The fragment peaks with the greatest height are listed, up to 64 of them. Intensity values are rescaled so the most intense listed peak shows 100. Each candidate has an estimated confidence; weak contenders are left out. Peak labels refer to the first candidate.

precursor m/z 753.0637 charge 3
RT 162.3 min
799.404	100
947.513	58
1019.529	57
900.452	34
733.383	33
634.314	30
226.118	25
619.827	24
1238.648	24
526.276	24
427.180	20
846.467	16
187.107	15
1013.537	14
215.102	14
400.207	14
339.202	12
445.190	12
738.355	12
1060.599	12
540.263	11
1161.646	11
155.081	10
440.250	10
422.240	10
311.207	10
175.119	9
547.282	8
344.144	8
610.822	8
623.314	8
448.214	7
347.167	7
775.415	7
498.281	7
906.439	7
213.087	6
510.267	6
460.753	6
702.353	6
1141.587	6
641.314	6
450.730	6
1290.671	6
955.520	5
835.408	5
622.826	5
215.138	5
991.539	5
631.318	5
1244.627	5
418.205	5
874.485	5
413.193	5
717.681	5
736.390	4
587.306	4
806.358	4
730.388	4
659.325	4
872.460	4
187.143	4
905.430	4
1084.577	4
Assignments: 175.119 -> y1 +R; 631.318 -> y5; 702.353 -> y6 +A; 799.404 -> y7 +P; 400.207 -> y7^2+; 900.452 -> y8 +T; 450.730 -> y8^2+; 1013.537 -> y9 +L; 1084.577 -> y10 +A; 1141.587 -> y11 +G; 1238.648 -> y12 +P; 619.827 -> y12^2+; 413.193 -> b4; 526.276 -> b5 +L; 738.355 -> b7 +PD; 835.408 -> b8 +P; 418.205 -> b8^2+; 1019.529 -> b10 +LA; 510.267 -> b10^2+; 587.306 -> b12^2+ +PG; 622.826 -> b13^2+ +A; 610.822 -> y12-H2O^2+; 498.281 -> a5; 991.539 -> a10; 155.081 -> internal-PG; 187.143 -> internal-LT-CO; 213.087 -> internal-PD; 215.138 -> internal-LT; 226.118 -> internal-APG; 339.202 -> internal-LAPG; 440.250 -> internal-PGALT
Assignment: FGAHLPDPLAPGALTPAQQAER (confident, 99%)
Mods: none
Chemical formula: C101H157N29O30
Error: +1.8 ppm
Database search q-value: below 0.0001
Order not shown by the fragments: F1-H4, P6-D7, L9-A10, Q18-E21

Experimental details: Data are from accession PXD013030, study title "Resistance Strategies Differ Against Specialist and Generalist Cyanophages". Sample conditions: organism: Synechococcus; treatment: cyanophage infection. The protein sample was treated with trypsin for digestion. Recorded with HCD fragmentation (instrument: Q Exactive).